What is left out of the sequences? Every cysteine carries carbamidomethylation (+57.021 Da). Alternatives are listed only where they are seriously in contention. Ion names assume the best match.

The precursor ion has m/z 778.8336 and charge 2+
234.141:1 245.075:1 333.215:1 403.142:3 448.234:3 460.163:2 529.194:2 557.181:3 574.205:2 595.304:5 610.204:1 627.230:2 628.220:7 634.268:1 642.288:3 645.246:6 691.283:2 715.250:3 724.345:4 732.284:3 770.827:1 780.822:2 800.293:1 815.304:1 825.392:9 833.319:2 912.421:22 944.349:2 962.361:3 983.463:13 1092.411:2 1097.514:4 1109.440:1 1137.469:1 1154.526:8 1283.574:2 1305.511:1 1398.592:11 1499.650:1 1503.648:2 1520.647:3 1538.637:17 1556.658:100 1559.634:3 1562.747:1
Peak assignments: y2 at 234.141, y3 at 333.215, y4 at 448.234, y5 at 595.304, y6 at 724.345, y7 at 825.392, y8 at 912.421, y9 at 983.463, y10 at 1097.514, y11 at 1154.526, y12 at 1283.574, y12++ at 642.288, y13 at 1398.592, y14 at 1499.650, b4 at 403.142, b5 at 460.163, b6 at 574.205, b7 at 645.246, b8 at 732.284, b9 at 833.319, b10 at 962.361, b11 at 1109.440, y13-NH3++ at 691.283, b6-NH3 at 557.181, b7-H2O at 627.230, b7-NH3 at 628.220, b8-NH3 at 715.250, b9-H2O at 815.304, b10-H2O at 944.349, b11-NH3 at 1092.411, b13-H2O at 1305.511, precursor at 1556.658, int. DE at 245.075
Candidate peptides:
1) GTDEGNASTEFDVSK - confident, 99%
Formula: C63H97N17O29 | Calculated mass: 1555.6638 Da | Precursor mass error: -7.2 ppm | Explained intensity: 87% | Backbone bonds with an ion: 13 of 14 | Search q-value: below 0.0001 | Source protein: Large ribosomal subunit protein uL3 (PDIGIT_LOCUS4578, A0A9W4XGY6) | Protein positions: 289-303 | Taxon: Periconia digitata | Neutral mass: 1555.653 Da | Residues whose order the peaks leave open: S14-K15

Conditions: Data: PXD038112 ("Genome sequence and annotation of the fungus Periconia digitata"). Organism(s): Periconia digitata. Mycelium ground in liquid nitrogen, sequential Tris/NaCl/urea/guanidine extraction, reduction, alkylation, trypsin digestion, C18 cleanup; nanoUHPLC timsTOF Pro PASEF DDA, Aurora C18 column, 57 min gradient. Experimental condition: strain: Y3 (CNCM I-4278); material: mycelium. Enzymatic digestion was performed using trypsin. For these measurements the instrument was timsTOF Pro.